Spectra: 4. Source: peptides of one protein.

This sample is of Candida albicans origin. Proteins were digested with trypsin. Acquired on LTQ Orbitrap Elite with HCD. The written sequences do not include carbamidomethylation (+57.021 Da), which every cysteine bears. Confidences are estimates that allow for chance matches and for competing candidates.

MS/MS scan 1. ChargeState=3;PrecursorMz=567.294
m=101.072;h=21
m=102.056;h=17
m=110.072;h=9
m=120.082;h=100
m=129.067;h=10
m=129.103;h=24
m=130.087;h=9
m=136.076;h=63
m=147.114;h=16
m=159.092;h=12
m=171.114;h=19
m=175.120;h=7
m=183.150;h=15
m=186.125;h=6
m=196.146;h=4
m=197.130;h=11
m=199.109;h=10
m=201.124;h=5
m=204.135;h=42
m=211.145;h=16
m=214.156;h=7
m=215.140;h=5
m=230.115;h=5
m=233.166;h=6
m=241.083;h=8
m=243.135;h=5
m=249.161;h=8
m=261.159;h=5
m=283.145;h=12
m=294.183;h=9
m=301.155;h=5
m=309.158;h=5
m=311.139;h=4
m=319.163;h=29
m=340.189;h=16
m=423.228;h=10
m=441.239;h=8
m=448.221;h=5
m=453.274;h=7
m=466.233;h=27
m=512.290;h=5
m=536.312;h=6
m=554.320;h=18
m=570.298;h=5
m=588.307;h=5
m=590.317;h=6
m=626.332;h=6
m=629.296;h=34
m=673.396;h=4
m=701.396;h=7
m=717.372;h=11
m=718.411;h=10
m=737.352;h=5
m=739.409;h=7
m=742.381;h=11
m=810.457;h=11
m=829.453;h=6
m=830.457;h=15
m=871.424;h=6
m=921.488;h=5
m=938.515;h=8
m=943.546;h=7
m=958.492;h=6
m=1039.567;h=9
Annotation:
m/z 147.114: y1 +K
m/z 204.135: y2 +G
m/z 319.163: y3 +D
m/z 466.233: y4 +F
m/z 629.296: y5 +Y
m/z 742.381: y6 +L
m/z 871.424: y7 +E
m/z 211.145: b2 +IP
m/z 453.274: b4 +IE
m/z 554.320: b5 +T
m/z 701.396: b6 +F
m/z 829.453: b7 +Q
m/z 958.492: b8 +E
m/z 129.103: y1-H2O
m/z 130.087: y1-NH3
m/z 186.125: y2-H2O
m/z 301.155: y3-H2O
m/z 448.221: y4-H2O
m/z 536.312: b5-H2O
m/z 183.150: a2
m/z 673.396: a6
m/z 215.140: int(IE-CO)
m/z 243.135: int(IE)
m/z 283.145: int(YF-CO)
m/z 311.139: int(YF)
m/z 340.189: int(PIE)
m/z 441.239: int(PIET)
m/z 588.307: int(PIETF)
m/z 101.072: imm(Q)
m/z 102.056: imm(E)
m/z 120.082: imm(F)
m/z 136.076: imm(Y)
ID: IPIETFQELYFDGK
Chance of being right: 99%

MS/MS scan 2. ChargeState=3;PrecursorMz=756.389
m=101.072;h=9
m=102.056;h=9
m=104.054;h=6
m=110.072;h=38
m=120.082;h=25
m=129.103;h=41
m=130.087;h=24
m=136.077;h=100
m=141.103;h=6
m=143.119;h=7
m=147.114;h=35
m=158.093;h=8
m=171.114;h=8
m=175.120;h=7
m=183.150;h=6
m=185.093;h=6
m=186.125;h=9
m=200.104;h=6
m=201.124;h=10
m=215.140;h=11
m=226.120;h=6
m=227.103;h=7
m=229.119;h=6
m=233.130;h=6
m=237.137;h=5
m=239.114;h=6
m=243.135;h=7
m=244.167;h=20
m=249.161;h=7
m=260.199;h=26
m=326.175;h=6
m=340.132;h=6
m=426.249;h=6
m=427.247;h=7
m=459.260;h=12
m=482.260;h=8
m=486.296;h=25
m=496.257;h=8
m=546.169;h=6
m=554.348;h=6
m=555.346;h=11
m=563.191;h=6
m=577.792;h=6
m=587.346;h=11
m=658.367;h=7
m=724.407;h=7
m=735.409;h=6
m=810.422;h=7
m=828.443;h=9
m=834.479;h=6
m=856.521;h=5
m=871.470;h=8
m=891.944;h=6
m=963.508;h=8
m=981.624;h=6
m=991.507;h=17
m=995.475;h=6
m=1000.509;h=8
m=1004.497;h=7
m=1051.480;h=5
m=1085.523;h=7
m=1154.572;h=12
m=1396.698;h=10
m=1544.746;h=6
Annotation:
m/z 147.114: y1 +K
m/z 260.199: y2 +L
m/z 486.296: y4 +PE
m/z 587.346: y5 +T
m/z 724.407: y6 +H
m/z 871.470: y7 +F
m/z 1000.509: y8 +E
m/z 828.443: b7
m/z 991.507: b8 +Y
m/z 496.257: b8++
m/z 1154.572: b9 +Y
m/z 577.792: b9++
m/z 1396.698: b11 +LE
m/z 1004.497: b16++
m/z 129.103: y1-H2O
m/z 130.087: y1-NH3
m/z 233.130: a2
m/z 963.508: a8
m/z 201.124: int(IS)
m/z 215.140: int(LE-CO)
m/z 227.103: int(PE)
m/z 239.114: int(HT)
m/z 243.135: int(LE)
m/z 102.056: imm(E)
m/z 110.072: imm(H)
m/z 120.082: imm(F)
m/z 136.077: imm(Y)
ID: YPNRPISYYLEFHTPELK
Chance of being right: 99%

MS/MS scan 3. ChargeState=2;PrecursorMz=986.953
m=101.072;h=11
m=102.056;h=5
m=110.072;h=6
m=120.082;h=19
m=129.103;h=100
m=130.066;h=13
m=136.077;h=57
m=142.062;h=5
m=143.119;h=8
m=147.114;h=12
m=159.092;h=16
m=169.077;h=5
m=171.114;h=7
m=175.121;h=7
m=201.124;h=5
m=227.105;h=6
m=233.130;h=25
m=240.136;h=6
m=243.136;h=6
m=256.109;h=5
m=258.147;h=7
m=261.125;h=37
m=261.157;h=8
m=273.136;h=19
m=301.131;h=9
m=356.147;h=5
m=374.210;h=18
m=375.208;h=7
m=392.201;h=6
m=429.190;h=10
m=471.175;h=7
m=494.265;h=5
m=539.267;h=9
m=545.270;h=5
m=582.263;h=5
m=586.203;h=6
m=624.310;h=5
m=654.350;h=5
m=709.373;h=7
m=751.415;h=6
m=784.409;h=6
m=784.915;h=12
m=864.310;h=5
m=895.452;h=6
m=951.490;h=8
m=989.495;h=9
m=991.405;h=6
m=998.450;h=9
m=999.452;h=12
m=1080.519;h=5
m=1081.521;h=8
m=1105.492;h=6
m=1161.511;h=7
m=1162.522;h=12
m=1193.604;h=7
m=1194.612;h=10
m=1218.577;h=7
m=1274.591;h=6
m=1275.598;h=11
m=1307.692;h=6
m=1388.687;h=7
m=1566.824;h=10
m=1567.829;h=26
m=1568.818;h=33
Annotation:
m/z 147.114: y1 +K
m/z 261.157: y2 +N
m/z 392.201: y3 +M
m/z 539.267: y4 +F
m/z 709.373: y6 +GL
m/z 895.452: y7 +W
m/z 301.131: b2 +NW
m/z 429.190: b3 +Q
m/z 129.103: y1-H2O
m/z 273.136: a2
m/z 101.072: imm(Q)
m/z 102.056: imm(E)
m/z 120.082: imm(F)
m/z 136.077: imm(Y)
m/z 159.092: imm(W)
ID: NWQYEDLEWGLFMNK
Chance of being right: 99%

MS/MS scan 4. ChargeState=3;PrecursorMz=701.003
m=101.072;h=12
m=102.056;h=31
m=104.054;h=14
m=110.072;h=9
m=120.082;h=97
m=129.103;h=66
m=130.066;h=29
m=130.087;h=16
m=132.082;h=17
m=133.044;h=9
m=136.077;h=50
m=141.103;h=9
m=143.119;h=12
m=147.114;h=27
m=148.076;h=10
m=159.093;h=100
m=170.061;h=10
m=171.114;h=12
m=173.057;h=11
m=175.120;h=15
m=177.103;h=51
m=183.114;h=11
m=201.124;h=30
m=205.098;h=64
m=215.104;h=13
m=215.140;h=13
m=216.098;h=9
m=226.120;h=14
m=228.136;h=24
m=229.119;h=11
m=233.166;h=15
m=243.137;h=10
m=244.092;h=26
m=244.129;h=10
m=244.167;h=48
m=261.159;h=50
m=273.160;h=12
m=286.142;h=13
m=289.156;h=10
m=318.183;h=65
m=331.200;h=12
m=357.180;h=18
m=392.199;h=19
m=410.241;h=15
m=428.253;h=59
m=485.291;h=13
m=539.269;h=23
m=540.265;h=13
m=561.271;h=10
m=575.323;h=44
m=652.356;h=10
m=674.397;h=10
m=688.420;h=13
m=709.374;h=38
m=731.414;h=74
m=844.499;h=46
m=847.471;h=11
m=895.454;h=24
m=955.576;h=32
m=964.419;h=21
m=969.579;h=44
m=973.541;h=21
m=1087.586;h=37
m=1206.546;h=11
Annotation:
m/z 147.114: y1 +K
m/z 261.159: y2 +N
m/z 392.199: y3 +M
m/z 539.269: y4 +F
m/z 652.356: y5 +L
m/z 709.374: y6 +G
m/z 895.454: y7 +W
m/z 964.419: b7
m/z 1206.546: b9 +LE
m/z 129.103: y1-H2O
m/z 130.087: y1-NH3
m/z 244.129: y2-NH3
m/z 226.120: b2-NH3
m/z 540.265: b4-NH3
m/z 318.183: int(GLF)
m/z 101.072: imm(Q)
m/z 102.056: imm(E)
m/z 104.054: imm(M)
m/z 120.082: imm(F)
m/z 136.077: imm(Y)
m/z 159.093: imm(W)
ID: KNWQYEDLEWGLFMNK
Chance of being right: 99%

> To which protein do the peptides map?
Sphingolipid C9-methyltransferase (MTS1, Q5APD4).

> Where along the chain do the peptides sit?
YPNRPISYYLEFHTPELK (107-124), IPIETFQELYFDGK (138-151), KNWQYEDLEWGLFMNK (371-386), NWQYEDLEWGLFMNK (372-386).

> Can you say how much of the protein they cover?
9% of the protein: 48 of 513 residues.